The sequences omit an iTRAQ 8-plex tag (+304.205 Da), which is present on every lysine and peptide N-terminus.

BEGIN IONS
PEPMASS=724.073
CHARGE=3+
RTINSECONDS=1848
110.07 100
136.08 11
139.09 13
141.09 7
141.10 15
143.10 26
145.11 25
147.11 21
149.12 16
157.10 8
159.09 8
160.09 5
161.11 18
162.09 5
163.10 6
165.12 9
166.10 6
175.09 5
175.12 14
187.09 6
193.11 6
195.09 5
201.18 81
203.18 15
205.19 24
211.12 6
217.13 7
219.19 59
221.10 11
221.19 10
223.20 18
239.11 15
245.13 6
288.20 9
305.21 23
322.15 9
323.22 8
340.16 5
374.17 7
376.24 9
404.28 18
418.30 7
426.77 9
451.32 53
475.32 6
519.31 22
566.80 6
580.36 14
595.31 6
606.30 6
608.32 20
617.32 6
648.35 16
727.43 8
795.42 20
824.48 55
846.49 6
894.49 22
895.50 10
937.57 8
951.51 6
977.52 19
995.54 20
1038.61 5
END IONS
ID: VDEFVTHTLPFEK (very strong, 99%)
Calculated monoisotopic mass: 2169.1931 Da | Intensity explained: 49% | Cleavages seen: 12 of 12 | Precursor neutral mass: 2169.197 Da
Ions assigned:
Imm-H	110.07
int TH-CO	211.12
int PF-CO	217.13
int TH-H2O	221.10
int TH	239.11
int PF	245.13
cleaved tag	305.21
int THT-H2O	322.15
int THT	340.16
int PFE	374.17
b(1)	404.28
y(1)	451.32
b(2)	519.31
b(7)^2	566.80
y(2)	580.36
b(8)-H2O^2	608.32
b(8)^2	617.32
b(3)	648.35
y(3)	727.43
b(4)	795.42
y(4)	824.48
b(5)	894.49
y(5)	937.57
b(6)-H2O	977.52
b(6)	995.54
y(6)	1038.61

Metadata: Sample origin: Acanthochromis polyacanthus. The study examines how elevated CO2 (short-term, long-term developmental and inter-generational exposure) affects the brain proteome of 5-week-old juvenile spiny damselfish whose parents were either behaviourally sensitive or tolerant to elevated CO2. Pools of three brains per treatment and parental phenotype were labelled with iTRAQ 8-plex, giving two experiments (two family lines) each mixing four CO2 treatments for two parental phenotypes. Sample details: material: whole brain; time: juvenile, 5 weeks old; extract: protein, tryptic peptides, SCX fractionated; mixed channels: control and elevated CO2 (short-term, long-term, inter-generational) for sensitive and tolerant parental phenotypes. Enzyme: trypsin. Analysis was carried out on Q Exactive HF.